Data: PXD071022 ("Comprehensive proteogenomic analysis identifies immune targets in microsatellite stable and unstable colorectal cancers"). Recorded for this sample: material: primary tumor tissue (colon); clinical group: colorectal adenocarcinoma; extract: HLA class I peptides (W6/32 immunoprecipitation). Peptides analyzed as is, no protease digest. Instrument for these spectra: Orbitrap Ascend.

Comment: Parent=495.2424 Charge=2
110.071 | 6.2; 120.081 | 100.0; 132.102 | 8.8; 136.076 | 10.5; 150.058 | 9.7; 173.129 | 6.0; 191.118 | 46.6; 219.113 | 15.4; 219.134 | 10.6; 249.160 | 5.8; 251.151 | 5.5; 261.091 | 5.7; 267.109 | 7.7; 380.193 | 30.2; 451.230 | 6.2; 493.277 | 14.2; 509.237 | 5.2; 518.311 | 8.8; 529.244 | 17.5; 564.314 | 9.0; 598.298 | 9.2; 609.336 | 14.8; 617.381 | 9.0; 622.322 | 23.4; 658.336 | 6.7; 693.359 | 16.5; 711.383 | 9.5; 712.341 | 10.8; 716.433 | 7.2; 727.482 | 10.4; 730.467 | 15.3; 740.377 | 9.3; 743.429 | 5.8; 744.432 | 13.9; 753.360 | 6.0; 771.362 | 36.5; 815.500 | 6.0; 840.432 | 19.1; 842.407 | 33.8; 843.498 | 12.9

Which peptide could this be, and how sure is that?
FALEHLEM
Probability correct: 99%

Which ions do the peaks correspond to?
110.071 Imm-H, 120.081 Imm-F, 150.058 y1, 191.118 a2, 219.113 b2, 251.151 internal HL, 261.091 y2-H2O, 267.109 internal EH, 380.193 internal LEH, 451.230 internal ALEH, 493.277 internal LEHL, 509.237 internal EHLE, 529.244 y4, 598.298 b5, 711.383 b6, 753.360 y6-H2O, 840.432 b7, 842.407 y7

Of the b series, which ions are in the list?
b2, b5, b6 and b7.

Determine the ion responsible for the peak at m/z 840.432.
m/z 840.432 corresponds to b7, i.e. the first 7 residues (FALEHLE), charge 1+.

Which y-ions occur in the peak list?
y1, y4 and y7.